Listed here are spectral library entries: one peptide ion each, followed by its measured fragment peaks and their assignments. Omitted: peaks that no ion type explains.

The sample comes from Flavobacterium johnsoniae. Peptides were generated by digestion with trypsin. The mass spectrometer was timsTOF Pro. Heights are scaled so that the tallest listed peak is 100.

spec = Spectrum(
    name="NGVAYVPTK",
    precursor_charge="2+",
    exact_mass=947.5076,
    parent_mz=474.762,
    mzs=np.array([678.39, 345.21, 607.35, 271.14, 777.44, 327.20, 444.28, 759.45, 243.14]),
    intensities=np.array([100, 78, 31, 19, 15, 11, 11, 4, 3]),
    annotation=["y6", "y3", "y5", "b3", "y7", "y3-H2O", "y4", "y7-H2O", "a3"]
)
Assignment confidence: 99%

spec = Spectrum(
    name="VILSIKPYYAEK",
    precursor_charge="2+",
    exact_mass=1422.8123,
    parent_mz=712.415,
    mzs=np.array([1423.82, 1211.67, 770.37, 898.47, 1098.59, 508.35, 1011.55, 549.80, 552.28, 413.28, 395.27, 662.88, 510.26, 424.19, 326.25, 881.46, 495.22, 597.83, 347.19, 526.35, 540.79, 449.73, 1148.65, 703.91]),
    intensities=np.array([100, 34, 28, 19, 12, 12, 10, 10, 9, 5, 5, 5, 5, 3, 3, 2, 2, 2, 2, 2, 2, 1, 1, 1]),
    annotation=["precursor", "y10", "y6", "y7", "y9", "b5-H2O", "y8", "y9 2+", "KPYY internal", "b4", "b4-H2O", "y11 2+", "y4", "PYY internal", "b3", "y7-NH3", "PYYA internal", "y10-NH3 2+", "y3", "b5", "y9-H2O 2+", "y7 2+", "b10", "precursor-NH3 2+"]
)
Assignment confidence: 99%

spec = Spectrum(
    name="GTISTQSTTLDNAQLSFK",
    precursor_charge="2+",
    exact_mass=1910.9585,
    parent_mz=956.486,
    mzs=np.array([1911.96, 922.47, 1237.62, 588.30, 1035.55, 1324.69, 494.30, 442.23, 877.44, 776.38, 972.50, 381.21, 675.33, 807.43, 657.32, 622.36, 693.39, 1418.67, 990.50, 605.33]),
    intensities=np.array([100, 16, 11, 10, 9, 7, 6, 5, 5, 5, 5, 4, 4, 3, 3, 3, 3, 3, 2, 2]),
    annotation=["precursor", "y8", "y11", "b6", "y9", "y12", "y4", "b5-H2O", "y16 2+", "b8", "b10-H2O", "y3", "b7", "y7", "b7-H2O", "y5", "y6", "b14", "b10", "y5-NH3"]
)
Assignment confidence: 99%

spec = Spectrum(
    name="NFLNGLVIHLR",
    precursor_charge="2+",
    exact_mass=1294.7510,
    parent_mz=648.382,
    mzs=np.array([921.57, 807.51, 1295.75, 637.41, 538.35, 375.20, 425.26, 262.12, 750.50, 1017.63, 904.54, 234.12, 659.36, 509.31, 546.26, 591.36, 790.50, 741.40, 288.20, 408.23, 529.24, 1121.64, 521.32]),
    intensities=np.array([100, 51, 49, 36, 31, 25, 16, 14, 13, 11, 10, 8, 4, 4, 4, 4, 4, 4, 3, 3, 3, 2, 2]),
    annotation=["y8", "y7", "precursor", "y5", "y4", "b3", "y3", "b2", "y6", "y9-NH3", "y8-NH3", "a2", "b6", "y9-NH3 2+", "b5", "y10 2+", "y7-NH3", "b7-NH3", "y2", "y3-NH3", "b5-NH3", "b10", "y4-NH3"]
)
Assignment confidence: 99%